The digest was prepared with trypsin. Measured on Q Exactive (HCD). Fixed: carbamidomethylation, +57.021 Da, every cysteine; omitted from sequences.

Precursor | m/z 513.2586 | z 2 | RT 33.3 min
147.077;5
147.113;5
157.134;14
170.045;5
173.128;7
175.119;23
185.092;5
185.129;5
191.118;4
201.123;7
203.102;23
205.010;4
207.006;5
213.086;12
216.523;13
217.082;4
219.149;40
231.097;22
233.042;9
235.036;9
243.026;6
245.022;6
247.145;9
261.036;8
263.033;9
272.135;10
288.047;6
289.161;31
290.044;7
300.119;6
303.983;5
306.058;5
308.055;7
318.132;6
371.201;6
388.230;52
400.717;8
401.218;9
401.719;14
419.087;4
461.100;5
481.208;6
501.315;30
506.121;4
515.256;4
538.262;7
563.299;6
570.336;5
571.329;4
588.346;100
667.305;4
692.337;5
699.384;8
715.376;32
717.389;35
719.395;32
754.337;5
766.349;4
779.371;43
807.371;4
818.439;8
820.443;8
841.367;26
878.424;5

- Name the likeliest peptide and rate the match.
  FVSEM[Oxidation]LQR [0.99]

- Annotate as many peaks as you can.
  y1 at 175.12, a2 at 219.15, b2 at 247.15, y4 at 563.30, y5 at 692.34, y6-CH4SO at 715.38, y6 at 779.37

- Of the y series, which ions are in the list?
  y1, y4, y5 and y6.